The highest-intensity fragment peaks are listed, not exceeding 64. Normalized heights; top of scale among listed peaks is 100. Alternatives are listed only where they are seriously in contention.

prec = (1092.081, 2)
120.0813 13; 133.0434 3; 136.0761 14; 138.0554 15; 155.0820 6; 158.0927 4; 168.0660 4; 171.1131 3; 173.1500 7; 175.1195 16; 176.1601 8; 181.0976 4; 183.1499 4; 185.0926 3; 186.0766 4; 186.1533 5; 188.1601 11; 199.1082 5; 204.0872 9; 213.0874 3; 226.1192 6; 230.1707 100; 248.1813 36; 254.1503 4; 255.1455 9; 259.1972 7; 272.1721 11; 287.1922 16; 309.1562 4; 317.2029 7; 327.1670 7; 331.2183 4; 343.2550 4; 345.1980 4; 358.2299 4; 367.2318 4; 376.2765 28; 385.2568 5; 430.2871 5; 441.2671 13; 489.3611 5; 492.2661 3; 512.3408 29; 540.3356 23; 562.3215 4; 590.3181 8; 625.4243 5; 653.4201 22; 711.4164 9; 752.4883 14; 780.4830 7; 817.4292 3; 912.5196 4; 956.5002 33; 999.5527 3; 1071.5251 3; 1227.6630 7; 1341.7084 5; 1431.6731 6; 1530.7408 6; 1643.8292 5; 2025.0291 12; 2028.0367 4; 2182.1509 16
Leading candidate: (+229.16)-GPGVLVC(+57.02)SIDNMPTQLPR
How sure: confident
Modified residues: a TMT 6/10/11-plex tag on the N-terminus and carbamidomethylation on C7; Calculated mass: 2182.1441 Da; Explained intensity: 58%; Bonds covered: 14 of 17; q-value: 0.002; Measured neutral mass: 2182.147 Da
Peaks accounted for: 133.04 = imm(C(cam)), 158.09 = y1-NH3, 175.12 = y1, 230.17 = tag ion, 254.15 = int. PGV, 255.15 = y2-NH3, 259.20 = a1, 272.17 = y2, 287.19 = b1, 309.16 = int. PTQ-H2O, 327.17 = int. PTQ, 367.23 = int. PGVL, 385.26 = y3, 441.27 = b3, 512.34 = a4, 540.34 = b4, 625.42 = a5, 653.42 = b5, 711.42 = y6, 752.49 = b6, 912.52 = b7, 956.50 = y8, 999.55 = b8, 1071.53 = y9, 1227.66 = b10, 1341.71 = b11, 1431.67 = y12, 1530.74 = y13, 1643.83 = y14

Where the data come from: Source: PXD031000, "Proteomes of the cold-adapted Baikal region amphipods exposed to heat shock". Sample conditions: organism: Eulimnogammarus verrucosus; material: whole body; mixed conditions: heat shock (24.6 °C, 24 h), control 6 °C before and after exposition, pooled reference. Proteins were proteolysed with trypsin. Instrument | Q Exactive. Charge deconvolution was applied to those fragments whose charge was readable.